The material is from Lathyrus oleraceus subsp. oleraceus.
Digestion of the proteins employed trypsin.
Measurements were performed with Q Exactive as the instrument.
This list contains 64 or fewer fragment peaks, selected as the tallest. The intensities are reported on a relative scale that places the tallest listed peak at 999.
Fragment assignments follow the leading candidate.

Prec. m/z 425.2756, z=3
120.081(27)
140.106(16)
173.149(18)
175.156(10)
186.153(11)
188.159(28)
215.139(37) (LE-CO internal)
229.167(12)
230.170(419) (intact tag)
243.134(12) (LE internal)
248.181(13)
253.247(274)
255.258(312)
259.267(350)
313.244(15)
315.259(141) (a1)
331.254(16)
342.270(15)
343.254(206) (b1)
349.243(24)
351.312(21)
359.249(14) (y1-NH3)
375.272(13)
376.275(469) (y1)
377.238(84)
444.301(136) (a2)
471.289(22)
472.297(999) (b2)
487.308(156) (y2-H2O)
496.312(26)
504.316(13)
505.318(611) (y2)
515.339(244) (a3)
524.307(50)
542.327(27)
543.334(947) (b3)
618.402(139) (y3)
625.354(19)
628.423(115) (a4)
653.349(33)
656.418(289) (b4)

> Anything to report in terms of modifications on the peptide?
Yes, the peptide bears a TMT 6/10/11-plex tag on the N-terminus and a TMT 6/10/11-plex tag on K7.

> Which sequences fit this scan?
[TMT6plex]-IEALLEK[TMT6plex]
Confidence: 98%

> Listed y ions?
y1, y2 and y3.

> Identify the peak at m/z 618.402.
Peak m/z 618.402 -> y3: the last 3 residues (LEK), charge 1+.

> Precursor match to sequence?
m/z (calc) = 425.2759; error = -0.7 ppm.